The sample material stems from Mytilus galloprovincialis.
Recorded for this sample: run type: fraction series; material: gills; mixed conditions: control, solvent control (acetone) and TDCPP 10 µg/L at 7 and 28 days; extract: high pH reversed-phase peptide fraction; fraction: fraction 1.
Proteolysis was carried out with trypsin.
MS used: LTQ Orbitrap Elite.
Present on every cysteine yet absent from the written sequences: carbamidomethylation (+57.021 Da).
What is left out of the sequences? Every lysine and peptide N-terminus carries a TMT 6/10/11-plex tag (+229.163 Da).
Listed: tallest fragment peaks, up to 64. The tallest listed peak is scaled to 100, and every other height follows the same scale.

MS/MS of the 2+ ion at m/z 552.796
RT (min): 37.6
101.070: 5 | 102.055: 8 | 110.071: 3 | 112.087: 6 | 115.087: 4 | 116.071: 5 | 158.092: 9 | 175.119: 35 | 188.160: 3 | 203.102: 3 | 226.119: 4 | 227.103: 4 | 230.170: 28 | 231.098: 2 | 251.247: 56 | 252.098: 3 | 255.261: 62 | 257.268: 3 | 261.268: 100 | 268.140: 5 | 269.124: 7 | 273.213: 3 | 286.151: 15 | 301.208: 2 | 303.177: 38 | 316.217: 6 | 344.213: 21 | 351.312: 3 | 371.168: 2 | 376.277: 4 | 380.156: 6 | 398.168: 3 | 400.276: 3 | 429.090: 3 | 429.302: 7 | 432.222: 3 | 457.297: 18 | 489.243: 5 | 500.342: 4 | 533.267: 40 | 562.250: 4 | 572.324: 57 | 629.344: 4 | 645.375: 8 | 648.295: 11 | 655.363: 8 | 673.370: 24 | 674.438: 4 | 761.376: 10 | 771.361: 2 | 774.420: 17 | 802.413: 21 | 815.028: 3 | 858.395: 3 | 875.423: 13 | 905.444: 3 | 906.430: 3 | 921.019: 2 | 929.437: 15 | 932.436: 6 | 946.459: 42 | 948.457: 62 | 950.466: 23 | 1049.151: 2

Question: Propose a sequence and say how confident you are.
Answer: NIDTEQR
Confidence: 0.99

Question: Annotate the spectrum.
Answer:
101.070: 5 imm. Q | 102.055: 8 imm. E | 110.071: 3 none | 112.087: 6 imm. R-NH3 | 115.087: 4 none | 116.071: 5 none | 158.092: 9 y1-NH3 | 175.119: 35 y1 | 188.160: 3 none | 203.102: 3 none | 226.119: 4 none | 227.103: 4 none | 230.170: 28 cleaved tag | 231.098: 2 none | 251.247: 56 none | 252.098: 3 none | 255.261: 62 none | 257.268: 3 none | 261.268: 100 none | 268.140: 5 none | 269.124: 7 none | 273.213: 3 none | 286.151: 15 y2-NH3 | 301.208: 2 none | 303.177: 38 y2 | 316.217: 6 a1 | 344.213: 21 b1 | 351.312: 3 none | 371.168: 2 none | 376.277: 4 none | 380.156: 6 none | 398.168: 3 none | 400.276: 3 none | 429.090: 3 none | 429.302: 7 a2 | 432.222: 3 y3 | 457.297: 18 b2 | 489.243: 5 none | 500.342: 4 none | 533.267: 40 y4 | 562.250: 4 none | 572.324: 57 b3 | 629.344: 4 none | 645.375: 8 a4 | 648.295: 11 y5 | 655.363: 8 b4-H2O | 673.370: 24 b4 | 674.438: 4 none | 761.376: 10 y6 | 771.361: 2 none | 774.420: 17 a5 | 802.413: 21 b5 | 815.028: 3 none | 858.395: 3 none | 875.423: 13 none | 905.444: 3 none | 906.430: 3 none | 921.019: 2 none | 929.437: 15 none | 932.436: 6 none | 946.459: 42 none | 948.457: 62 none | 950.466: 23 none | 1049.151: 2 none

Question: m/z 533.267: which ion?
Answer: The signal at m/z 533.267 corresponds to y4, namely the last 4 residues (TEQR), charge 1+.

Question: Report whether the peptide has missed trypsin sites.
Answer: None present.